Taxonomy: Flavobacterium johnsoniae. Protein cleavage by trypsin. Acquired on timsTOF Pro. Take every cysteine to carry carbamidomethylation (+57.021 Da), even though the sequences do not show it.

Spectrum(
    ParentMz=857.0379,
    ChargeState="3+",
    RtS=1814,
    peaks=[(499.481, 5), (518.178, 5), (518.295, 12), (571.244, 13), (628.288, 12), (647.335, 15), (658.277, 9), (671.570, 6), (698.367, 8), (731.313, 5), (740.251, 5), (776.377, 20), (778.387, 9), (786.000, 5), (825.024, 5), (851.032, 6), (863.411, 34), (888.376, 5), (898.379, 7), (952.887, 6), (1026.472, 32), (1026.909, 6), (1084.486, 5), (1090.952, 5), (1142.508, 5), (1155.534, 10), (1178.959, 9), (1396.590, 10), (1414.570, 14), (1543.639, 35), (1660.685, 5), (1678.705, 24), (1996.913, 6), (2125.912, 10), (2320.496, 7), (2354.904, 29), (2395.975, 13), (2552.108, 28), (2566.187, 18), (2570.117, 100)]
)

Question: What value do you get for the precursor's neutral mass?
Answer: It comes to 2568.092 Da, via (m/z − 1.00728) × 3.

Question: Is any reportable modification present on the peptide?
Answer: None.

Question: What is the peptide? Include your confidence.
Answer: {"TLNDEGTHASDLCEYSEEEITR": "confident"}

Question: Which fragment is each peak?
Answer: 518.295 [y4]; 571.244 [b11^2]; 647.335 [y5]; 658.277 [y10^2]; 731.313 [b7]; 776.377 [y6]; 851.032 [precursor-H2O^3]; 863.411 [y7]; 888.376 [b16-H2O^2]; 952.887 [b17-H2O^2]; 1026.472 [y8]; 1090.952 [b19^2]; 1155.534 [y9]; 1396.590 [b13-H2O]; 1414.570 [b13]; 1543.639 [b14]; 2125.912 [y18]